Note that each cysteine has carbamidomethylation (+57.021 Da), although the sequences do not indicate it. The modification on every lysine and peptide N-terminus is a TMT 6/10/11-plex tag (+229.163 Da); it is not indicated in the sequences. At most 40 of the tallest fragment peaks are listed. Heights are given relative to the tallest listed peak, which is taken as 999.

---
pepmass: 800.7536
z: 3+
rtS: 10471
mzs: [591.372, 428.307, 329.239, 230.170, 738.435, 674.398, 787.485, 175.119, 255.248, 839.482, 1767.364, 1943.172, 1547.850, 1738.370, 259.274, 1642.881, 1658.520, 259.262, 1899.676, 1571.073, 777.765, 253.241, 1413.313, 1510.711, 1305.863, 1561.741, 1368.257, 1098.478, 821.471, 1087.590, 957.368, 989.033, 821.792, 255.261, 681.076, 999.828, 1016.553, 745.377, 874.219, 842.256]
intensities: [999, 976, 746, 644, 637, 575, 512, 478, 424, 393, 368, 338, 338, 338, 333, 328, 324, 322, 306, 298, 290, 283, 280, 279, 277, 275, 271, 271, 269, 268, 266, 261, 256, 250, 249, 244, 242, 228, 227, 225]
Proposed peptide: VVYFTNSGSEANDLALLMAR
Reliability: 99%
Theoretical neutral mass: 2399.2358 Da; Precursor mass error: +1.3 ppm; Matched intensity: 47%; Bonds covered: 10 of 19; Order not fixed by the main ion series: N6-E10, N12-D13, A15-A19
Explained peaks: 175.119 y1, 674.398 y6, 787.485 y7, 1016.553 y9, 1087.590 y10, 1561.741 y15, 329.239 b1, 428.307 b2, 591.372 b3, 738.435 b4, 839.482 b5, 821.471 b5-H2O, 230.170 tag ion

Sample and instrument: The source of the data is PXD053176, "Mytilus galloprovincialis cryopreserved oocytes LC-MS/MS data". Species of origin: Mytilus galloprovincialis. The sample: material: oocytes; multiplexed conditions: seawater control, DMSO 1.5 M, ethylene glycol 1.5 M, each cryoprotectant with flash freezing or monitored slow freezing; fraction: 6. Proteins were subjected to digestion with trypsin. These spectra were measured on LTQ Orbitrap Elite.